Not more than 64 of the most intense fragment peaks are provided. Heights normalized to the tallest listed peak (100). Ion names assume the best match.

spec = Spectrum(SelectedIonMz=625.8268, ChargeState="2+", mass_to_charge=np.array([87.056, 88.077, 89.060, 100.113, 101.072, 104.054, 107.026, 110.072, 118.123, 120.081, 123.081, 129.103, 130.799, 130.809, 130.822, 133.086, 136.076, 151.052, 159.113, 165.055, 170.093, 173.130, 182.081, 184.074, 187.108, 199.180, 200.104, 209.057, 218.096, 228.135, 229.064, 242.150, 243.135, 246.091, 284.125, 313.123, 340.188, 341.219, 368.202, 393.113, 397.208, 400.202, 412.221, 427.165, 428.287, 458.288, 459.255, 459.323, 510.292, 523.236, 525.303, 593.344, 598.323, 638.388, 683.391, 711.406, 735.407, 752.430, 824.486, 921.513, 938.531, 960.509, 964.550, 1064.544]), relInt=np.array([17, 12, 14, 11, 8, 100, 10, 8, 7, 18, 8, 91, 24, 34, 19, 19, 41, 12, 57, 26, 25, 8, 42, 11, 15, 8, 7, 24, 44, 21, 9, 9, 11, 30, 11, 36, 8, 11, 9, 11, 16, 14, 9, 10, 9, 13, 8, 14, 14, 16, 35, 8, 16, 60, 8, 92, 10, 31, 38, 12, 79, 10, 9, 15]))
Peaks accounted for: 182.081 [y1 +Y] | 313.123 [y2 +M] | 427.165 [y3 +N] | 1064.544 [y9] | 187.108 [b2 +SV] | 598.323 [b6] | 711.406 [b7 +L] | 824.486 [b8 +I] | 938.531 [b9 +N] | 921.513 [b9-17] | 159.113 [a2] | 284.125 [internal-GPE] | 340.188 [internal-PEL] | 341.219 [internal-LIN] | 397.208 [internal-GPEL] | 412.221 [internal-KGPE] | 87.056 [imm(N)] | 104.054 [imm(M)] | 136.076 [imm(Y)]
Match: SVKGPELINMY 0.50 / SVKGPELLNMY 0.50
These differ only by I and L, which have the same mass.
Precursor neutral mass: 1249.639 Da

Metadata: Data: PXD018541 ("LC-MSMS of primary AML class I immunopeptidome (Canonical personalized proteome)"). The sample material stems from Homo sapiens. No enzymatic digestion preceded the measurement of these peptides. MS used: Q Exactive HF.